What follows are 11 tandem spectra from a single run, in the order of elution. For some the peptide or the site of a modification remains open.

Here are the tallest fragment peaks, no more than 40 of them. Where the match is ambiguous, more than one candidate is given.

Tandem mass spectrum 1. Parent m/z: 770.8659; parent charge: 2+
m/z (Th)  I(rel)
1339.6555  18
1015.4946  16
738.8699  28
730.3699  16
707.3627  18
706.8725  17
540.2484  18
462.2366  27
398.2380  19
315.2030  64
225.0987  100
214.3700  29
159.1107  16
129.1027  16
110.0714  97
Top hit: HSSVEAM(+15.99)HAIM(+15.99)PAK
Est. probability: 0.90
Identified fragments: {"315.2030": "y3", "462.2366": "y4", "225.0987": "b2", "540.2484": "b5", "129.1027": "y1-H2O", "398.2380": "y4-CH4SO", "1015.4946": "b10-CH4SO", "738.8699": "precursor-CH4SO 2+", "110.0714": "imm. H"}

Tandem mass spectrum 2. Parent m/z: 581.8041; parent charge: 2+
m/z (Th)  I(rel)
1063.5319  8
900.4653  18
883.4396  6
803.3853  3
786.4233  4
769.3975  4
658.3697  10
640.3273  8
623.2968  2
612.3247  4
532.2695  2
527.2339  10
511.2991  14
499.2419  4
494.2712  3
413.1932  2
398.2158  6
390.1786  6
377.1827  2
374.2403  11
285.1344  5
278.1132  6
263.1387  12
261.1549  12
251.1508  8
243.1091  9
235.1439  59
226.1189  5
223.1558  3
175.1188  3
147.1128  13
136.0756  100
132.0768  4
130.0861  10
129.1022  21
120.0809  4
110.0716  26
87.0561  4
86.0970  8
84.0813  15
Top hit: VYNQFHLNK
Est. probability: 0.99
Identified fragments: {"147.1128": "y1", "261.1549": "y2", "374.2403": "y3", "511.2991": "y4", "658.3697": "y5", "786.4233": "y6", "900.4653": "y7", "1063.5319": "y8", "532.2695": "y8 2+", "263.1387": "b2", "377.1827": "b3", "129.1022": "y1-H2O", "130.0861": "y1-NH3", "494.2712": "y4-NH3", "769.3975": "y6-NH3", "883.4396": "y7-NH3", "235.1439": "a2", "223.1558": "HL-CO internal", "243.1091": "NQ internal", "251.1508": "HL internal", "278.1132": "YN internal", "285.1344": "FH internal", "390.1786": "NQF internal", "398.2158": "FHL internal", "413.1932": "QFH internal", "527.2339": "NQFH internal", "84.0813": "imm. K-NH3", "86.0970": "imm. L/I", "87.0561": "imm. N", "110.0716": "imm. H", "120.0809": "imm. F", "136.0756": "imm. Y"}

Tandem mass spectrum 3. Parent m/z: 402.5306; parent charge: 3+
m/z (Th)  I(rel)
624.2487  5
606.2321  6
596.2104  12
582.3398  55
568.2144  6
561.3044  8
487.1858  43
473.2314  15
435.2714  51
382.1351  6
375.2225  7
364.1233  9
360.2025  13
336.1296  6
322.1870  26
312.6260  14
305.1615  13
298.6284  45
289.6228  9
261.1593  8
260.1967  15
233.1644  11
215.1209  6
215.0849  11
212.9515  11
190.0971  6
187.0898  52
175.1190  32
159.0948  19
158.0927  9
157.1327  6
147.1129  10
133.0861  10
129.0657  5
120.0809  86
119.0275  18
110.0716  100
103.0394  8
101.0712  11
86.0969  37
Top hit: (+42.01)-NDSAGHFFIR
Est. probability: 0.50
Alternatives: (+42.01)-NDSAGHFIFR (prob. 0.05); none of these (prob. 0.45)
Two adjacent residues could be the other way round.
Identified fragments (top candidate): {"175.1190": "y1", "435.2714": "y3", "582.3398": "y4", "360.2025": "y5 2+", "487.1858": "b5", "312.6260": "b6 2+", "158.0927": "y1-NH3", "606.2321": "b6-H2O", "129.0657": "a1", "233.1644": "FI-CO internal", "261.1593": "FI internal", "86.0969": "imm. L/I", "110.0716": "imm. H", "120.0809": "imm. F"}

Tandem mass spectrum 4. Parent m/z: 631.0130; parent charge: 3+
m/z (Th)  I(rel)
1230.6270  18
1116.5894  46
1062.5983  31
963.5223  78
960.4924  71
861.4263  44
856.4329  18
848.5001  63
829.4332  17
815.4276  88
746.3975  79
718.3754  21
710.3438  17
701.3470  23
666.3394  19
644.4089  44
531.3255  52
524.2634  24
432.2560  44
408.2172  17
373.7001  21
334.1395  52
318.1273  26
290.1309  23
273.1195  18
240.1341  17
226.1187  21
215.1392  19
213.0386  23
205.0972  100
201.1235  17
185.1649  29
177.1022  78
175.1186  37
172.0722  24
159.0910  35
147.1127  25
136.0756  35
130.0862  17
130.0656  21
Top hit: KQDLTDKVDGFLVTGVR
Est. probability: 0.99
Identified fragments: {"175.1186": "y1", "432.2560": "y4", "531.3255": "y5", "644.4089": "y6", "848.5001": "y8", "963.5223": "y9", "1062.5983": "y10", "701.3470": "b6", "829.4332": "b7", "240.1341": "b2-NH3"}

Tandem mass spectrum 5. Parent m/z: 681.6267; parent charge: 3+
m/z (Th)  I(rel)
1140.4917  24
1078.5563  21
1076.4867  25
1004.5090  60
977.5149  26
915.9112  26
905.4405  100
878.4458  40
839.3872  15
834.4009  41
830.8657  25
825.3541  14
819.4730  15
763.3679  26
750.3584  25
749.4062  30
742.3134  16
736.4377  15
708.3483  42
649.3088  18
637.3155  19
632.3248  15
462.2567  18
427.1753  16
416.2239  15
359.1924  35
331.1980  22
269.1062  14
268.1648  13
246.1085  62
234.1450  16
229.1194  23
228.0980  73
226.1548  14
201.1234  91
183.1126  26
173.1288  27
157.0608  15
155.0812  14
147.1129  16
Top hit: HMASPLAMPSMM(+15.99)FDSM(+15.99)AR
Est. probability: 0.50
Alternatives: HMASPLAMPSM(+15.99)MFDSM(+15.99)AR (prob. 0.35); none of these (prob. 0.15)
These differ only in where the modification sits.
Identified fragments (top candidate): {"742.3134": "y6", "269.1062": "b2", "427.1753": "b4", "637.3155": "b6", "708.3483": "b7", "839.3872": "b8", "416.2239": "y4-CH4SO", "825.3541": "y7-CH4SO"}
Apparently also in the isolation window: EVPKSPINVTVESSIDLSK/3 at m/z 681.37, with y1 147.1129, b2 229.1194, y2 234.1450, y4 462.2567, y7 749.4062, y8 878.4458, y9 977.5149, y10 1078.5563

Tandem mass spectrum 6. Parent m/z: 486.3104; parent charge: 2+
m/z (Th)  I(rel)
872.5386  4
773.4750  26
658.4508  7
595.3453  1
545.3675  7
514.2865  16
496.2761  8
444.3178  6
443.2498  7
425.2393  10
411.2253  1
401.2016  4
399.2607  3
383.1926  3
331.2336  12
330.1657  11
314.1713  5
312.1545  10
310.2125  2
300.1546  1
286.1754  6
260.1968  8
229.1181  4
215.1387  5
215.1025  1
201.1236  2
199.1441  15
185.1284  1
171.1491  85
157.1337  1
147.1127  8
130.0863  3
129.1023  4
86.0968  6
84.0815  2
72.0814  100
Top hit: VVDLTLAIK
Est. probability: 0.99
Identified fragments: {"147.1127": "y1", "260.1968": "y2", "331.2336": "y3", "444.3178": "y4", "545.3675": "y5", "658.4508": "y6", "773.4750": "y7", "872.5386": "y8", "199.1441": "b2", "314.1713": "b3", "129.1023": "y1-H2O", "130.0863": "y1-NH3", "171.1491": "a2", "286.1754": "a3", "157.1337": "LA-CO internal", "185.1284": "LA internal", "201.1236": "DL-CO internal", "215.1025": "VD internal", "215.1387": "LT internal", "229.1181": "DL internal", "312.1545": "DLT-H2O internal", "330.1657": "DLT internal", "399.2607": "LTLA internal", "443.2498": "DLTL internal", "72.0814": "imm. V", "84.0815": "imm. K-NH3", "86.0968": "imm. L/I"}

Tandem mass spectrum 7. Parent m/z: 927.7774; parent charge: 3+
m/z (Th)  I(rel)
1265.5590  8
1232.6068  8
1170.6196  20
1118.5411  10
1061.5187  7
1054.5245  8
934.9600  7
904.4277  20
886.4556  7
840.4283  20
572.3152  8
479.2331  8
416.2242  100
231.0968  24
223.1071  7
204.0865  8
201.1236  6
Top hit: TEITYNKDGDQWVIDVGM(+15.99)QGVPGSR
Est. probability: 0.90
Identified fragments: {"416.2242": "y4", "572.3152": "y6", "904.4277": "y9", "231.0968": "b2", "1265.5590": "b11", "840.4283": "y9-CH4SO", "1054.5245": "y11-CH4SO"}

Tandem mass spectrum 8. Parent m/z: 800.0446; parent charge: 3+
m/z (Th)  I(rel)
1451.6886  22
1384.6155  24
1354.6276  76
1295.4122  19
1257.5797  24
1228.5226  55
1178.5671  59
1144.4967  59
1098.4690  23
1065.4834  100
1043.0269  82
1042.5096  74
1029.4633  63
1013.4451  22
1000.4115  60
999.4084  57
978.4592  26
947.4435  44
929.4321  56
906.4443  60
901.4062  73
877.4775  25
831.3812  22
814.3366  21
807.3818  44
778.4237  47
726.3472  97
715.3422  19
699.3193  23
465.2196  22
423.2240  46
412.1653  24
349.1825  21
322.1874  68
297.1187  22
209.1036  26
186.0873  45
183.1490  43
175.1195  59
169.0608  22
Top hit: AHQQSFFTPPIDQGETYEFR
Est. probability: 0.99
Identified fragments: {"175.1195": "y1", "322.1874": "y2", "715.3422": "y5", "901.4062": "y7", "1029.4633": "y8", "1144.4967": "y9", "1257.5797": "y10", "1354.6276": "y11", "1451.6886": "y12", "726.3472": "y12 2+", "209.1036": "b2", "465.2196": "b4", "699.3193": "b6", "947.4435": "b8", "929.4321": "b8-H2O", "186.0873": "QG internal", "423.2240": "PPID internal"}

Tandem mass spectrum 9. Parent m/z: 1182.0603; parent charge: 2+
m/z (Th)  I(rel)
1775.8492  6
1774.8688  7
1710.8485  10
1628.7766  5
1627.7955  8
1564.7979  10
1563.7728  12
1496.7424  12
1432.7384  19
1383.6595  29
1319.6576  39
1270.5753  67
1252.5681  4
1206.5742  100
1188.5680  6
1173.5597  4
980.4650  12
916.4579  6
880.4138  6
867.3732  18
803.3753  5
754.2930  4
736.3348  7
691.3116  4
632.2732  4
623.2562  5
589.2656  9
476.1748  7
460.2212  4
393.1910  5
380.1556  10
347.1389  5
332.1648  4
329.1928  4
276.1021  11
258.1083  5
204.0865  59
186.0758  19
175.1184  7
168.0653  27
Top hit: LAM(+15.99)QEFMILPTGASSFTEAM(+15.99)R
Est. probability: 0.90
Identified fragments: {"175.1184": "y1", "393.1910": "y3", "1270.5753": "y12", "1383.6595": "y13", "1496.7424": "y14", "1627.7955": "y15", "1774.8688": "y16", "332.1648": "b3", "460.2212": "b4", "589.2656": "b5", "736.3348": "b6", "867.3732": "b7", "980.4650": "b8", "329.1928": "y3-CH4SO", "880.4138": "y8-CH4SO", "1206.5742": "y12-CH4SO", "1252.5681": "y12-H2O", "1319.6576": "y13-CH4SO", "1432.7384": "y14-CH4SO", "1710.8485": "y16-CH4SO", "803.3753": "b7-CH4SO", "916.4579": "b8-CH4SO", "1173.5597": "precursor-NH3 2+", "347.1389": "AM(+15.99)Q internal"}

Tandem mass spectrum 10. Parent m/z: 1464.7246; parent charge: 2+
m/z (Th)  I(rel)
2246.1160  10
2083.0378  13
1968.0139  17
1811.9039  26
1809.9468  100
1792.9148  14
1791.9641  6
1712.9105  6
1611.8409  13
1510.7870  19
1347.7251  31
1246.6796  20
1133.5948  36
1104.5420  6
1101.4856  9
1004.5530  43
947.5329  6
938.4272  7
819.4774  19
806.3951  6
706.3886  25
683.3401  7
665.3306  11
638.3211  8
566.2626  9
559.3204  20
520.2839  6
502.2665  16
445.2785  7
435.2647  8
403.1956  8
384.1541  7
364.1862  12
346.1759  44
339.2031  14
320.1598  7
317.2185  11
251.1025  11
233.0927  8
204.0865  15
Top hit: YSLVGYYDGTPTTYTIEGQLFNQAVK
Est. probability: 0.99
Identified fragments: {"317.2185": "y3", "445.2785": "y4", "559.3204": "y5", "706.3886": "y6", "819.4774": "y7", "947.5329": "y8", "1004.5530": "y9", "1133.5948": "y10", "1246.6796": "y11", "1347.7251": "y12", "1510.7870": "y13", "1611.8409": "y14", "1809.9468": "y16", "1968.0139": "y18", "2083.0378": "y19", "2246.1160": "y20", "251.1025": "b2", "364.1862": "b3", "683.3401": "b6", "1792.9148": "y16-NH3", "233.0927": "b2-H2O", "346.1759": "b3-H2O", "502.2665": "b5-H2O", "665.3306": "b6-H2O", "1101.4856": "b10-H2O", "320.1598": "VGY internal", "384.1541": "GYY internal"}

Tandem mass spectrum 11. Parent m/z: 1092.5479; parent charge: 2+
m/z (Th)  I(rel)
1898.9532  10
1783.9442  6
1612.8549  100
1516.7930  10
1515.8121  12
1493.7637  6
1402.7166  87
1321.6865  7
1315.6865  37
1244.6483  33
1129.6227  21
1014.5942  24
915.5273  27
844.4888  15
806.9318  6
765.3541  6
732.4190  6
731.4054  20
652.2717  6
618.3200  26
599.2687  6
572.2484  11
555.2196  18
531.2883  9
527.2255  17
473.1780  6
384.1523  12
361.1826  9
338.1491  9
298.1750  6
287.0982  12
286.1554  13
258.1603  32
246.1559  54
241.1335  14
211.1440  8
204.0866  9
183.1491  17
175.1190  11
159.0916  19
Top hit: WVDGNPISADDVALLSAVDAR
Est. probability: 0.99
Identified fragments: {"175.1190": "y1", "246.1559": "y2", "361.1826": "y3", "531.2883": "y5", "618.3200": "y6", "731.4054": "y7", "844.4888": "y8", "915.5273": "y9", "1014.5942": "y10", "1129.6227": "y11", "1244.6483": "y12", "1315.6865": "y13", "1402.7166": "y14", "1515.8121": "y15", "1612.8549": "y16", "806.9318": "y16 2+", "1898.9532": "y19", "286.1554": "b2", "572.2484": "b5", "555.2196": "b5-NH3", "652.2717": "b6-NH3", "765.3541": "b7-NH3", "258.1603": "a2", "183.1491": "PI-CO internal", "211.1440": "PI internal", "287.0982": "DGN internal", "298.1750": "PIS internal", "384.1523": "DGNP internal", "599.2687": "PISADD internal", "159.0916": "imm. W"}

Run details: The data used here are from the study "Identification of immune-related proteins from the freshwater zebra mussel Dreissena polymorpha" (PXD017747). Origin (species): Dreissena polymorpha. The protein sample was treated with trypsin for digestion. Note that the instrument was Q Exactive HF.